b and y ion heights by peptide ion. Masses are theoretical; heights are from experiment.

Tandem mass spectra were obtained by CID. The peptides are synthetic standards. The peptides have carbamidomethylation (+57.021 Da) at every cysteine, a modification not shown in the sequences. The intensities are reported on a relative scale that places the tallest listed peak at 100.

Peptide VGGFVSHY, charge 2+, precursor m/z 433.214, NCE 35
157.097  29 (b2)
182.081  7 (y1)
214.119  13 (b3)
319.140  9 (y2)
326.658  2 (y5++)
342.677  3 (b7++)
355.169  6 (y6++)
361.187  46 (b4)
383.680  3 (y7++)
406.172  63 (y3)
460.255  26 (b5)
505.241  99 (y4)
547.287  1 (b6)
652.309  19 (y5)
684.346  10 (b7)
709.330  100 (y6)
766.352  87 (y7)

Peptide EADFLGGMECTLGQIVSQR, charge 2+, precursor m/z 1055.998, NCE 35
303.178  2 (y2)
390.210  57 (y3)
489.278  35 (y4)
501.291  1 (y9++)
576.266  9 (b5)
602.362  36 (y5)
633.288  4 (b6)
690.309  3 (b7)
711.347  2 (y12++)
730.421  20 (y6)
739.858  2 (y13++)
768.369  6 (y14++)
787.442  100 (y7)
821.350  15 (b8)
824.911  7 (y15++)
898.445  15 (y16++)
900.526  29 (y8)
950.392  20 (b9)
955.959  10 (y17++)
991.477  10 (y18++)
1001.574  32 (y9)
1110.423  7 (b10)
1161.604  40 (y10)
1211.471  8 (b11)
1290.647  39 (y11)
1324.555  27 (b12)
1381.576  5 (b13)
1421.688  9 (y12)
1478.709  21 (y13)
1509.635  14 (b14)
1535.730  57 (y14)
1622.719  20 (b15)
1648.815  5 (y15)
1721.787  31 (b16)
1808.819  3 (b17)
1936.878  5 (b18)

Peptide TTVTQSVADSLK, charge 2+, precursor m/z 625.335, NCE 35
203.103  11 (b2)
260.197  5 (y2)
302.171  7 (b3)
316.684  3 (y6++)
347.229  15 (y3)
403.219  15 (b4)
424.230  5 (y8++)
462.256  27 (y4)
474.753  7 (y9++)
524.288  37 (y10++)
531.277  29 (b5)
533.293  45 (y5)
574.812  7 (y11++)
618.309  5 (b6)
632.361  16 (y6)
717.378  7 (b7)
719.393  79 (y7)
788.415  5 (b8)
847.452  41 (y8)
903.442  11 (b9)
948.500  100 (y9)
990.474  4 (b10)
1047.568  60 (y10)
1103.558  5 (b11)